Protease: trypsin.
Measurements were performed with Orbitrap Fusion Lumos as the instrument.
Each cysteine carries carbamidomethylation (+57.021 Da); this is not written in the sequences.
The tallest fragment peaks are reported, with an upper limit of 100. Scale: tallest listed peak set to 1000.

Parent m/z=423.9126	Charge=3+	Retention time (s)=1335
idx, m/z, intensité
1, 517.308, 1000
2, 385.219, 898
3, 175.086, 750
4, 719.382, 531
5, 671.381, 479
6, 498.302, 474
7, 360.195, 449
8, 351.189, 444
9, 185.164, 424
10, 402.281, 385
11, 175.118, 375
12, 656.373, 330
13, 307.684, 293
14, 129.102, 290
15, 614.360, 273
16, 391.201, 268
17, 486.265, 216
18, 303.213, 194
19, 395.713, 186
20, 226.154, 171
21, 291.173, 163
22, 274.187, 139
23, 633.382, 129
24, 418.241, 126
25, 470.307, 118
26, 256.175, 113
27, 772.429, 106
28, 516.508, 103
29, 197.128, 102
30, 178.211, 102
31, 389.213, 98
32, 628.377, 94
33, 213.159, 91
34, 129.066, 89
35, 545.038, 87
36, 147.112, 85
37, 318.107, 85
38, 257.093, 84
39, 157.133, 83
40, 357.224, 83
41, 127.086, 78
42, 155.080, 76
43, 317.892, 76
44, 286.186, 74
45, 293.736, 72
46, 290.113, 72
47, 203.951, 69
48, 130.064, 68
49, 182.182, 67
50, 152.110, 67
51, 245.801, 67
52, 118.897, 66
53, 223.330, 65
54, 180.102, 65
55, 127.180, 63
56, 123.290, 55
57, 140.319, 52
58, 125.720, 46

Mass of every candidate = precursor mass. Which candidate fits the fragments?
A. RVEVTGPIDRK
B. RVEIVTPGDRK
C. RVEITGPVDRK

C

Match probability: 0.99
Peak annotations: y1 147.112, y2 303.213, y2^2+ 152.110, y3 418.241, y4 517.308, y5 614.360, y5^2+ 307.684, y6 671.381, y7 772.429, b2 256.175, b3 385.219, b4 498.302, b6 656.373, y1-18 129.102, y2-17 286.186, b5-18^2+ 291.173, a3 357.224, a4 470.307, a6 628.377, int GP-28 127.086, int GP 155.080, int PV 197.128